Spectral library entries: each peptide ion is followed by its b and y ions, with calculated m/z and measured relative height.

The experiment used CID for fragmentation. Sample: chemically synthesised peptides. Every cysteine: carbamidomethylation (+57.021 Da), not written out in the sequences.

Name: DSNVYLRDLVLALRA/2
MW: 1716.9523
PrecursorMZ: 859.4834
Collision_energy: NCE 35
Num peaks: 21
416.178 1 b4
430.277 1 y4
543.361 3 y5
588.306 2 b10++
642.430 2 y6
680.367 2 b12++
701.432 2 y12++
736.909 1 b13++
755.514 19 y7
758.454 10 y13++
801.970 100 y14++
814.960 33 b14++
848.426 3 b7
870.541 4 y8
963.453 13 b8
1026.642 1 y9
1076.537 2 b9
1175.605 5 b10
1288.690 3 b11
1359.727 4 b12
1472.811 2 b13

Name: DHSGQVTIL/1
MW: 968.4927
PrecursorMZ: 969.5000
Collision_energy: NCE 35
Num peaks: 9
340.125 2 b3
397.147 3 b4
525.205 13 b5
624.274 42 b6
630.382 1 y6
717.414 3 y7
725.321 21 b7
838.405 100 b8
854.473 10 y8

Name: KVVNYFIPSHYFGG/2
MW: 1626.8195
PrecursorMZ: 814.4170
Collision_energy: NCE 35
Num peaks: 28
327.239 3 b3
441.282 1 b4
443.193 3 y4
524.795 1 b9++
580.251 5 y5
593.324 19 b10++
594.280 4 y10++
604.345 7 b5
651.301 2 y11++
667.283 6 y6
674.856 48 b11++
700.835 9 y12++
748.390 55 b12++
750.370 30 y13++
751.414 21 b6
764.336 100 y7
776.901 18 b13++
864.498 81 b7
877.420 15 y8
961.551 3 b8
1024.489 10 y9
1048.583 5 b9
1185.641 11 b10
1187.552 6 y10
1301.595 5 y11
1348.705 4 b11
1400.663 6 y12
1499.732 2 y13

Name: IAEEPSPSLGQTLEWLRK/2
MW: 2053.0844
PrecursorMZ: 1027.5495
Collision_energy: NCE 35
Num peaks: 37
303.214 2 y2
416.298 3 y3
443.214 5 b4
565.819 1 y9++
602.377 17 y4
622.362 2 y10++
627.298 3 b6
665.878 1 y11++
714.404 27 y12++
724.351 2 b7
731.420 12 y5
757.920 6 y13++
806.446 100 y14++
811.383 2 b8
844.504 8 y6
870.968 18 y15++
924.467 8 b9
935.489 14 y16++
945.552 17 y7
954.497 8 b17++
971.007 14 y17++
981.489 4 b10
1073.610 6 y8
1109.547 3 b11
1130.632 30 y9
1210.595 2 b12
1243.716 11 y10
1323.679 4 b13
1330.748 5 y11
1427.801 44 y12
1452.722 8 b14
1514.833 11 y13
1611.885 50 y14
1638.801 3 b15
1740.928 3 y15
1751.885 3 b16
1907.986 1 b17

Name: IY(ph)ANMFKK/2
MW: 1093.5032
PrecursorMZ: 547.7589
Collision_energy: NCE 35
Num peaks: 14
275.208 7 y2
277.162 1 y4++
357.121 64 b2
422.276 22 y3
428.158 13 b3
491.217 61 y7++
542.201 4 b4
553.317 6 y4
667.360 18 y5
673.242 21 b5
738.397 100 y6
820.310 14 b6
948.405 9 b7
981.426 22 y7